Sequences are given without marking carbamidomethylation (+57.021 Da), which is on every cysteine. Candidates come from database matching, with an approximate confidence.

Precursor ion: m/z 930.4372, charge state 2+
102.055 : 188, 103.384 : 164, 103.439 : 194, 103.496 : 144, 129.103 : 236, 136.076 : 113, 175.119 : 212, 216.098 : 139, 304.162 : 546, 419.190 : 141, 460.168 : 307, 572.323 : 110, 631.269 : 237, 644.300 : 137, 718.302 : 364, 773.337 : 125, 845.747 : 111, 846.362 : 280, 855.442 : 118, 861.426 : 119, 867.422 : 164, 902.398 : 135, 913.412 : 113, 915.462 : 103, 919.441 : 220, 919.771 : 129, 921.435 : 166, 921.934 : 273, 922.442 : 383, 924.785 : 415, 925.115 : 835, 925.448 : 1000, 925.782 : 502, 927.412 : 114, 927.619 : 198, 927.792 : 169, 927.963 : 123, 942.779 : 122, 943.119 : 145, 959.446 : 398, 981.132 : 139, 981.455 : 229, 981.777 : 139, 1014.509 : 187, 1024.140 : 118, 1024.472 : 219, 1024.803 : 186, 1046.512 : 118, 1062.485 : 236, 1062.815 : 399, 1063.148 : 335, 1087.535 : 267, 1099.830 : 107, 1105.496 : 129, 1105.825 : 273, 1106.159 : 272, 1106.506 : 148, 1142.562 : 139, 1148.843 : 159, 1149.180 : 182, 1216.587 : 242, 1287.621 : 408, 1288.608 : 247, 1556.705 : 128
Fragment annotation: 175.119 = y1 | 304.162 = y2 | 419.190 = y3 | 631.269 = y5 | 718.302 = y6 | 846.362 = y7 | 959.446 = y8 | 1087.535 = y9 | 1216.587 = y10 | 1287.621 = y11 | 216.098 = b2 | 460.168 = b4 | 773.337 = b7 | 1014.509 = b9 | 1142.562 = b10 | 1556.705 = b14 | 921.435 = precursor-18(2+) | 102.055 = Imm-E | 921.934 = precursor-18(2+) isotope | 922.442 = precursor-18(2+) 2nd isotope
Candidates, best first:
  TNEDIAEKLQSPDDER (near certain, 99%)
Formula: C75H122N22O33
Monoisotopic mass: 1858.8545 Da
Precursor error: +2.9 ppm
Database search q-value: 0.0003
Precursor neutral mass: 1858.860 Da

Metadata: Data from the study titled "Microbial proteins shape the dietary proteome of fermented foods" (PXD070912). Recorded for this sample: material: tempeh; extract: SDS lysate, S-Trap tryptic peptides. Cleavage enzyme: trypsin. Instrument = Orbitrap Exploris 480; fragmentation = HCD.